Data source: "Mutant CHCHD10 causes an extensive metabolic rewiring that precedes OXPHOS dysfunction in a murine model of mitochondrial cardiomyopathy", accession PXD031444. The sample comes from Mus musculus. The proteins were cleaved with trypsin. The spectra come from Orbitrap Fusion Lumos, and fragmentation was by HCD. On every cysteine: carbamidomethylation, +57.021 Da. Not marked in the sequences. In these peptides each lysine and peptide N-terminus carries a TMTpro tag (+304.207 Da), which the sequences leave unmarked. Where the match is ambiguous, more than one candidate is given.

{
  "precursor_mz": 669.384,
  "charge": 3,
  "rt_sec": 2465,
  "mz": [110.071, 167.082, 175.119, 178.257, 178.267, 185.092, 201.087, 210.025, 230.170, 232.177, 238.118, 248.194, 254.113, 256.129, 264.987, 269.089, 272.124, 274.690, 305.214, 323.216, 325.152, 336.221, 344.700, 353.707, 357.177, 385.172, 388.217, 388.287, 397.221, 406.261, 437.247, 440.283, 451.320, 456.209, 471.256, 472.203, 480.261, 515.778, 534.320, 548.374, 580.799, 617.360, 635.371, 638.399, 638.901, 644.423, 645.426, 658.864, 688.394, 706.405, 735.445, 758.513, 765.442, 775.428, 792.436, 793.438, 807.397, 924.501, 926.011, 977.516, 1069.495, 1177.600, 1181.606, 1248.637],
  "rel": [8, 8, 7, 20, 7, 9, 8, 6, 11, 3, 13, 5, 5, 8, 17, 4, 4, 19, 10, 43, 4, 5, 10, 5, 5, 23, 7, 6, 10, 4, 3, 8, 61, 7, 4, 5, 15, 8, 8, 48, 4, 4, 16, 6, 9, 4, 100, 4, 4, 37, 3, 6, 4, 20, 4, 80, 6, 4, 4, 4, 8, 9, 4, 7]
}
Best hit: TGATASPSAEALPPK
Confidence: 99%
Modified residues: only the fixed ones; Formula: C76[13C]14H150N18[15N]4O28; Calculated monoisotopic mass: 2005.1341 Da; Bond coverage: 11 of 14; Protein: A-kinase anchor protein 1, mitochondrial (Akap1, O08715); Position in protein: 373-387
Peak assignments: 645.426 (y3) | 793.438 (b6) | 451.320 (y1) | 548.374 (y2) | 323.216 (y3++) | 706.405 (b5) | 385.172 (internal-PSAE) | 775.428 (b6-H2O) | 274.690 (y2++) | 635.371 (b4) | 238.118 (internal-ASP-H2O) | 305.214 (cleaved tag) | 1177.600 (b10) | 185.092 (internal-SP) | 201.087 (internal-AE) | 534.320 (b3) | 167.082 (internal-SP-H2O) | 256.129 (internal-ASP) | 1248.637 (b11) | 456.209 (internal-PSAEA) | 758.513 (y4) | 254.113 (internal-SPS-H2O) | 357.177 (internal-TASP) | 688.394 (b5-H2O) | 272.124 (internal-SPS) | 765.442 (a6) | 406.261 (b1) | 977.516 (b8) | 792.436 (y14-NH3++) | 617.360 (b4-H2O)